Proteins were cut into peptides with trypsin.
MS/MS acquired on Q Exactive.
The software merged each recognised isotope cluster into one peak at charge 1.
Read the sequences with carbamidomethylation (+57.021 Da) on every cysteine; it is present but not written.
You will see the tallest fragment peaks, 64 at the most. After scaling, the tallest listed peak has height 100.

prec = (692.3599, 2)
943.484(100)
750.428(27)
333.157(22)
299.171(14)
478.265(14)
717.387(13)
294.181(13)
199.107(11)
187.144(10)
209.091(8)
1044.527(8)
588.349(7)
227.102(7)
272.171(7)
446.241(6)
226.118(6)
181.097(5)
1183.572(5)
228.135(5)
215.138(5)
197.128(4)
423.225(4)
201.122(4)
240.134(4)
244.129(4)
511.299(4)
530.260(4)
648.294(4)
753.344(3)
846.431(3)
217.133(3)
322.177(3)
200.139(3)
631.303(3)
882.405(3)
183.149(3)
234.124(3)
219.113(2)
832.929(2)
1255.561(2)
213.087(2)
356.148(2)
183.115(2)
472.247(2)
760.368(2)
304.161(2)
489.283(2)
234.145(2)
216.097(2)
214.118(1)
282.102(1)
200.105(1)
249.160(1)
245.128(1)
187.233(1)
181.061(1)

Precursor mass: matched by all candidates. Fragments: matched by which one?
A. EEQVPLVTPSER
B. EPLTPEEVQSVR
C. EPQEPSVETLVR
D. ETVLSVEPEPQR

Best fit: B

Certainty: 99%
Identified fragments:
y_8 943.484
y_6 717.387
a_2 199.107
internal LT-CO 187.144
b_2-H2O 209.091
y_9 1044.527
y_5 588.349
b_2 227.102
internal VQ 228.135
internal LT 215.138
internal LT-H2O 197.128
b_4-H2O 423.225
y_7 846.431
b_3-H2O 322.177
internal VQ-CO 200.139
internal PEE 356.148
y_8++ 472.247
y_4 489.283
internal QS 216.097